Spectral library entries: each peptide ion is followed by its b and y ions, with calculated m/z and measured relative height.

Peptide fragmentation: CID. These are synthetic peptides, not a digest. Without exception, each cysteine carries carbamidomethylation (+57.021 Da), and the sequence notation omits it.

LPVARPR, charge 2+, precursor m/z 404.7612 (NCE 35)
175.119 5 y1
211.144 5 b2
250.159 2 y4 2+
269.179 1 b5 2+
272.172 7 y2
299.693 10 y5 2+
310.213 2 b3
317.705 1 b6 2+
348.219 100 y6 2+
381.250 2 b4
428.273 2 y3
499.310 8 y4
537.351 5 b5
598.378 10 y5
634.404 4 b6
695.431 5 y6

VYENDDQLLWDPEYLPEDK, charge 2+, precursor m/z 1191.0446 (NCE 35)
391.182 1 y3
392.182 1 b3
488.235 32 y4
506.225 1 b4
553.256 1 y9 2+
601.319 13 y5
621.251 2 b5
646.296 1 y10 2+
736.278 3 b6
759.380 1 y12 2+
764.383 6 y6
823.409 1 y13 2+
864.337 3 b7
893.425 1 y7
938.436 1 y15 2+
977.421 12 b8
990.478 71 y8
995.457 1 y16 2+
1059.979 3 y17 2+
1090.505 21 b9
1105.505 100 y9
1141.510 1 y18 2+
1276.584 33 b10
1291.584 58 y10
1391.611 31 b11
1404.668 33 y11
1488.664 1 b12
1517.752 10 y12
1617.707 3 b13
1645.811 3 y13
1760.838 3 y14
1780.770 9 b14
1875.865 4 y15
1893.854 28 b15
1989.908 1 y16
1990.907 1 b16

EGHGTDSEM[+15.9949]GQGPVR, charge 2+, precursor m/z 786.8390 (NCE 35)
324.130 7 b3
371.240 2 y3
380.692 1 y7 2+
381.152 3 b4
428.262 21 y4
482.199 3 b5
556.320 3 y5
573.212 1 b11 2+
596.767 1 y11 2+
597.226 12 b6
613.342 15 y6
625.278 7 y12 2+
693.807 100 y13 2+
722.318 17 y14 2+
760.377 28 y7
813.301 5 b8
889.420 7 y8
960.336 5 b9
976.452 43 y9
1017.358 2 b10
1091.479 18 y10
1145.416 6 b11
1192.526 12 y11
1202.438 2 b12
1249.548 30 y12
1299.491 1 b13
1386.607 1 y13
1398.559 7 b14
1443.628 1 y14

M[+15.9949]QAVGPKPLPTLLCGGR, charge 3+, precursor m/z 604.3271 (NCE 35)
175.119 1 y1
225.100 1 y4 2+
232.140 1 y2
276.101 19 b2
281.642 3 y5 2+
289.162 6 y3
338.184 2 y6 2+
347.138 37 b3
364.692 3 b7 2+
413.218 5 b8 2+
437.234 50 y8 2+
446.207 38 b4
449.193 37 y4
469.760 18 b9 2+
503.228 10 b5
518.286 6 b10 2+
542.303 12 y10 2+
562.277 47 y5
568.810 10 b11 2+
600.281 1 b6
606.350 1 y11 2+
625.352 11 b12 2+
654.876 18 y12 2+
675.361 17 y6
681.894 10 b13 2+
683.387 100 y13 2+
728.376 6 b7
732.921 89 y14 2+
761.910 7 b14 2+
768.440 89 y15 2+
776.408 10 y7
790.420 2 b15 2+
818.931 1 b16 2+
825.429 1 b8
832.469 7 y16 2+
873.461 39 y8
938.513 24 b9
986.545 1 y9
1083.598 6 y10
1136.613 1 b11
1249.697 1 b12
1362.781 1 b13

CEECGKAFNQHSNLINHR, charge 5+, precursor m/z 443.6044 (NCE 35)
142.745 1 y3 3+
156.593 2 y2 2+
175.119 4 y1
213.614 5 y3 2+
218.134 1 y5 3+
256.149 1 y6 3+
270.156 3 y4 2+
285.159 3 y7 3+
290.081 5 b2
312.178 9 y2
326.698 2 y5 2+
373.532 1 y9 3+
382.639 2 b6 2+
383.720 5 y6 2+
411.546 9 y10 3+
418.157 7 b7 2+
426.221 100 y3
427.236 36 y7 2+
454.517 1 b11 3+
460.569 3 y11 3+
483.528 4 b12 3+
484.248 8 y12 3+
491.691 4 b8 2+
495.765 16 y8 2+
545.954 8 y14 3+
548.713 8 b9 2+
559.237 94 b14 3+
559.794 94 y9 2+
579.154 2 b4
596.931 2 b15 3+
599.297 2 y15 3+
616.816 4 y10 2+
636.175 5 b5
642.311 1 y16 3+
652.389 1 y5
685.326 5 y17 3+
690.350 3 y11 2+
725.869 1 y12 2+
764.270 1 b6
766.432 1 y6
818.427 1 y14 2+
835.307 1 b7
838.351 6 b14 2+
853.464 1 y7
894.893 1 b15 2+
1096.419 1 b9

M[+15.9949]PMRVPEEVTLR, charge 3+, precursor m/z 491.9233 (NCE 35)
175.119 4 y1
195.129 1 y3 2+
244.663 5 y4 2+
245.095 5 b2
266.622 9 b4 2+
288.203 5 y2
309.184 1 y5 2+
316.156 12 b5 2+
364.683 6 b6 2+
373.706 2 y6 2+
376.136 6 b3
389.251 24 y3
422.232 33 y7 2+
429.204 15 b7 2+
488.319 7 y4
532.237 6 b4
543.260 8 b9 2+
549.817 24 y9 2+
593.783 4 b10 2+
615.337 37 y10 2+
617.362 21 y5
631.305 20 b5
650.325 4 b11 2+
663.864 100 y11 2+
728.358 2 b6
746.404 10 y6
843.457 15 y7
857.401 3 b7
942.525 1 y8
986.443 2 b8
1085.512 1 b9

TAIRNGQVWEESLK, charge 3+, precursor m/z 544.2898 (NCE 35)
173.092 6 b2
174.118 1 y3 2+
221.642 1 b4 2+
260.197 11 y2
278.664 1 b5 2+
286.176 3 b3
303.161 1 y5 2+
347.229 3 y3
371.204 12 b7 2+
396.200 20 y6 2+
420.738 23 b8 2+
442.277 5 b4
445.735 20 y7 2+
476.271 7 y4
513.778 15 b9 2+
538.275 26 y9 2+
556.320 2 b5
578.299 5 b10 2+
595.296 3 y10 2+
605.314 20 y5
613.342 5 b6
642.820 2 b11 2+
673.347 16 y11 2+
686.336 12 b12 2+
729.889 100 y12 2+
741.400 22 b7
791.393 49 y6
840.469 15 b8
890.462 12 y7
1018.520 1 y8
1026.548 1 b9
1075.542 1 y9
1155.591 1 b10
1189.585 1 y10
1371.665 1 b12

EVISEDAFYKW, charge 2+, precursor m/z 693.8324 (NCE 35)
205.097 31 y1
229.118 21 b2
333.192 79 y2
342.202 12 b3
415.198 2 y6 2+
429.234 7 b4
496.255 80 y3
523.235 10 y8 2+
558.277 7 b5
579.777 64 y9 2+
591.787 29 b10 2+
629.311 5 y10 2+
643.324 54 y4
673.304 9 b6
714.361 22 y5
744.341 13 b7
829.388 39 y6
891.409 23 b8
958.430 24 y7
1045.463 82 y8
1054.473 67 b9
1158.547 45 y9
1182.568 100 b10
1257.615 1 y10

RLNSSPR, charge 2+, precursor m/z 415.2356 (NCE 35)
175.119 20 y1
270.192 2 b2
272.172 11 y2
280.643 4 y5 2+
328.180 9 b6 2+
337.185 100 y6 2+
359.204 9 y3
384.235 9 b3
471.267 17 b4
558.299 33 b5
560.279 15 y5
655.352 6 b6
673.363 19 y6

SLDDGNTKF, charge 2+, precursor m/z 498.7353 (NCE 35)
166.086 12 y1
201.123 26 b2
255.140 1 y4 2+
294.181 5 y2
316.150 11 b3
395.229 3 y3
398.677 13 y7 2+
416.196 12 b8 2+
431.177 4 b4
455.219 4 y8 2+
488.199 3 b5
509.272 2 y4
566.293 5 y5
602.242 2 b6
681.320 21 y6
703.289 7 b7
796.347 100 y7
831.384 24 b8

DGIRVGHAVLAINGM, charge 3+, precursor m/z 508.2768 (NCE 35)
150.058 8 y1
173.056 1 b2
207.080 7 y2
271.158 1 b5 2+
286.140 34 b3
299.669 1 b6 2+
321.123 5 y3
368.198 20 b7 2+
403.717 44 b8 2+
434.207 3 y4
442.241 8 b4
453.251 37 b9 2+
463.250 1 y9 2+
491.761 9 y10 2+
509.793 10 b10 2+
541.295 1 y11 2+
541.309 1 b5
545.312 91 b11 2+
598.331 2 b6
601.854 68 b12 2+
618.328 2 y6
619.345 2 y12 2+
658.875 36 b13 2+
675.887 1 y13 2+
687.386 100 b14 2+
704.398 1 y14 2+
717.396 4 y7
735.390 8 b7
788.433 1 y8
806.427 2 b8
905.495 3 b9
925.492 1 y9
982.514 1 y10
1018.579 1 b10
1089.616 1 b11
1202.700 1 b12

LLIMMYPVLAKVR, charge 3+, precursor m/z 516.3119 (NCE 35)
175.119 1 y1
227.175 8 b2
237.163 1 y4 2+
274.187 1 y2
293.705 1 y5 2+
340.259 3 b3
343.240 1 y6 2+
391.766 1 y7 2+
402.282 1 y3
471.300 1 b4
473.298 6 y8 2+
473.319 6 y4
538.818 13 y9 2+
586.404 1 y5
602.340 1 b5
604.338 17 y10 2+
660.880 100 y11 2+
685.472 1 y6
717.422 3 y12 2+
765.404 1 b6
782.525 1 y7
862.457 1 b7
945.588 1 y8
961.525 1 b8
1074.609 1 b9
1076.629 1 y9
1145.646 1 b10
1207.669 1 y10